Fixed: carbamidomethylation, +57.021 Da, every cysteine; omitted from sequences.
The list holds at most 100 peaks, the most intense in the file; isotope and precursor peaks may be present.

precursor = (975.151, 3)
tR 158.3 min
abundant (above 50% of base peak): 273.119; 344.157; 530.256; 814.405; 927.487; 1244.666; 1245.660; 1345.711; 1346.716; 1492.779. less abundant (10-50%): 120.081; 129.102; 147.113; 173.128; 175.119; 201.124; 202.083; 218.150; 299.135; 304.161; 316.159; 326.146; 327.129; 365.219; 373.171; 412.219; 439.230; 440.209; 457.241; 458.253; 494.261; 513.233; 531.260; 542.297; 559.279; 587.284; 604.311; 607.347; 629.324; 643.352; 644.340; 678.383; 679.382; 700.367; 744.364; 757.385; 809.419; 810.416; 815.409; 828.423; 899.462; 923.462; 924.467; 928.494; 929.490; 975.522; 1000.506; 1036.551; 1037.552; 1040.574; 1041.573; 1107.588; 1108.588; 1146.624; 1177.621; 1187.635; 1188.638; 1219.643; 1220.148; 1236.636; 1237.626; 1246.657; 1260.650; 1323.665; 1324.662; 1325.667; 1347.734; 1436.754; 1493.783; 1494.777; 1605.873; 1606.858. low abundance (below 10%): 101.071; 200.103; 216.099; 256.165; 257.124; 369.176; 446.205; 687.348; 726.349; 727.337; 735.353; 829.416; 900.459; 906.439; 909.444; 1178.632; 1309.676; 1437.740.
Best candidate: GGGKELSAQATGSNTGALSEALNMALEFAK
P(correct): 0.99
Mods: none
Monoisotopic mass: 2922.4393 Da
From protein: Alanine--tRNA ligase (DPMN_169393, A0A9D4DV47)
Order not fixed by the main ion series: G1-L6, G12-A17
Ions assigned: 101.071: immonium Q; 120.081: immonium F; 129.102: y1-18; 147.113: y1; 201.124: y2-17; 218.150: y2; 365.219: y3; 494.261: y4; 542.297: b6; 607.347: y5; 629.324: b7; 678.383: y6; 679.382: y6 13C; 700.367: b8; 735.353: b17-18^2+; 744.364: b17^2+; 809.419: y7; 810.416: y7 13C; 828.423: b9; 899.462: b10; 900.459: b10 13C; 906.439: y8-17; 923.462: y8; 924.467: y8 13C; 1000.506: b11; 1036.551: y9; 1037.552: y9 13C; 1107.588: y10; 1108.588: y10 13C; 1236.636: y11; 1323.665: y12; 1324.662: y12 13C; 1325.667: y12 13C2; 1436.754: y13
Probably co-isolated: SNAALFTGFLLGNLPEER/2 at m/z 975.01, with 175.119: y1; 202.083: b2; 273.119: b3; 304.161: y2; 344.157: b4; 457.241: b5; 530.256: y4; 604.311: b6; 757.385: y6; 814.405: y7; 909.444: b9; 927.487: y8; 1040.574: y9; 1244.666: y11; 1345.711: y12; 1492.779: y13; 1605.873: y14

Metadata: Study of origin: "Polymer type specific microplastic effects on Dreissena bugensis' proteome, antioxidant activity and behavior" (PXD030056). The material is from Dreissena rostriformis bugensis. Conditions of this sample: material: digestive gland. The digestion used trypsin. The mass spectrometer was Q Exactive HF-X.